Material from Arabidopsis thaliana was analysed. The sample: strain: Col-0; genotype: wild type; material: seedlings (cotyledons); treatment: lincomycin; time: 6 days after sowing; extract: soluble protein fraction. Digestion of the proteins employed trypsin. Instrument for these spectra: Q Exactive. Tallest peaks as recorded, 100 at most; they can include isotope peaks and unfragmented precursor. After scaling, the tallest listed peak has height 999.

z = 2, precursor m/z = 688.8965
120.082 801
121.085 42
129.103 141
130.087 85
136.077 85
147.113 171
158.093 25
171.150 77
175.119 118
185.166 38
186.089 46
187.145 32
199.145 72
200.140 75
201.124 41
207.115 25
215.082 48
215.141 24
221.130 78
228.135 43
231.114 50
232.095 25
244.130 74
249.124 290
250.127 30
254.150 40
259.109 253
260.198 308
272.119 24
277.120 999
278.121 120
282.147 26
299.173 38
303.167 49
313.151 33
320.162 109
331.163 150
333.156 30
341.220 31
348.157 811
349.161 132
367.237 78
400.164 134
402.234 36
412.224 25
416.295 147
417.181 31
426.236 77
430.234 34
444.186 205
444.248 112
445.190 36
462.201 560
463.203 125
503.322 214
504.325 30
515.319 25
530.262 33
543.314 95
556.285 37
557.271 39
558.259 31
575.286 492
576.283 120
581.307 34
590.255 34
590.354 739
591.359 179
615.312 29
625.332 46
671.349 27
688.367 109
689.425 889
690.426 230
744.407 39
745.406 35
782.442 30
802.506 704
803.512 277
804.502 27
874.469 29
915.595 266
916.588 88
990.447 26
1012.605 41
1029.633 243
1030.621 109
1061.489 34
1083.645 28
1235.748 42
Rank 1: (fo)-TFANLLVSSGVLK
P(correct): 0.60
Other possibilities: (fo)-TFANLLVSSGVIK (0.30)
These differ only by I and L, which have the same mass.
Precursor neutral mass: 1375.778 Da
Ions assigned for the leading candidate:
  147.113 y1
  260.198 y2
  503.322 y5
  590.354 y6
  802.506 y8
  915.595 y9
  1029.633 y10
  515.319 y10²⁺
  277.120 b2
  348.157 b3
  462.201 b4
  575.286 b5
  874.469 b8
  129.103 y1-H2O
  130.087 y1-NH3
  1012.605 y10-NH3
  1083.645 y11-NH3
  259.109 b2-H2O
  444.186 b4-H2O
  557.271 b5-H2O
  558.259 b5-NH3
  671.349 b6-NH3
  249.124 a2
  320.162 a3
  158.093 AN-CO internal
  186.089 AN internal
  200.140 NL-CO internal
  228.135 NL internal
  232.095 SSG internal
  244.130 SGV internal
  299.173 ANL internal
  331.163 VSSG internal
  333.156 FAN internal
  341.220 NLL internal
  120.082 F immonium
  121.085 F immonium 13C
  250.127 a2 13C
  278.121 b2 13C
  349.161 b3 13C
  445.190 b4-H2O 13C
  463.203 b4 13C
  504.325 y5 13C
  591.359 y6 13C
  803.512 y8 13C